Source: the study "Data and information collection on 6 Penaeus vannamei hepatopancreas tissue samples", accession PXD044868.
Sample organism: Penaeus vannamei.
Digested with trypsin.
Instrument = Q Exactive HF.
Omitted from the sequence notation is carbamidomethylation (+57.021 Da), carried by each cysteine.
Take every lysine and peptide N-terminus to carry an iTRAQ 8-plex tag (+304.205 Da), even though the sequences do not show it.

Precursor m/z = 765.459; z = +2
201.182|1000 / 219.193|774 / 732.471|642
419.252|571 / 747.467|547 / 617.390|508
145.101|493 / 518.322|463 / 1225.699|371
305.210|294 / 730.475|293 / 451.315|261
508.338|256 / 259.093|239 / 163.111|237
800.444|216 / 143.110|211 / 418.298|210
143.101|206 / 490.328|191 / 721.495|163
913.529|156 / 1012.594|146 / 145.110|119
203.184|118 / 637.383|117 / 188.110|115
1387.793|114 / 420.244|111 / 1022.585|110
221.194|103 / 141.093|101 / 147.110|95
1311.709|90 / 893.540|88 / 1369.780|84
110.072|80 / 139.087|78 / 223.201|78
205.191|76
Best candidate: NVVIYEGK, probability 99%
Monoisotopic mass: 1528.9075 Da
Share of listed intensity explained: 36%
Bonds covered: 7 of 7
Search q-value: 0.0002
Order taken from the database: none
Peak identities:
419.252	b1
617.390	b3
518.322	b2
305.210	intact tag
730.475	b4
451.315	y1
508.338	y2
800.444	y4
490.328	a2
913.529	y5
1012.594	y6
637.383	y3
1022.585	b6
893.540	b5